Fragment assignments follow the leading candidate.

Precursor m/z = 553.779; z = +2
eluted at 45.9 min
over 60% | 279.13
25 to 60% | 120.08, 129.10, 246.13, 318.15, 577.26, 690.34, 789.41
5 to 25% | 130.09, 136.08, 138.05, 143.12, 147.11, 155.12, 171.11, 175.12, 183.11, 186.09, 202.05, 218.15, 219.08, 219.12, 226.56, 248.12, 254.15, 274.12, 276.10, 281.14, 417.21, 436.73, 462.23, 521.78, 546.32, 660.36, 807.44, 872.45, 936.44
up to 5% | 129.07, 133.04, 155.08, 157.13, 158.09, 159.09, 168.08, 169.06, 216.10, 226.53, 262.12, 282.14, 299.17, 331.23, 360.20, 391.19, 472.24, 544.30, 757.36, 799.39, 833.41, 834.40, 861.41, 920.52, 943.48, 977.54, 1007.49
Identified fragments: y1 +R 175.12, y3 +TD 391.19, y4 +A 462.23, y5 +D 577.26, y6 +I 690.34, y7 +V 789.41, y8 +M[Oxidation] 936.44, y9 +A 1007.49, b2 +VA 171.11, b3 +M[Oxidation] 318.15, b4 +V 417.21, y1-NH3 158.09, y8-CH4SO 872.45, y9-CH4SO 943.48, b3-CH4SO 254.15, b8-H2O 799.39, a2 143.12, precursor-CH4SO^2 521.78, M[Oxidation]VI internal 360.20
Proposed sequence: VAM[Oxidation]VIDATDR
Posterior probability: 0.99
Molecular formula: C45H79N13O17S; Intensity explained: 42%; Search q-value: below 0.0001; Source protein: Uncharacterized protein (Ferpe_1343, H9UD27); Residues: 763-772; Protein's organism: Fervidobacterium pennivorans; Neutral mass: 1105.543 Da; Peptide ends: one end was not made by the enzyme

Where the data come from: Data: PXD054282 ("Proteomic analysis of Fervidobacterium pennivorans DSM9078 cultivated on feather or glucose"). The sample was prepared from Fervidobacterium pennivorans DSM 9078. Experimental condition: strain: DSM 9078; genome: CP003260. enzyme=trypsin. Measured on Orbitrap Exploris 480.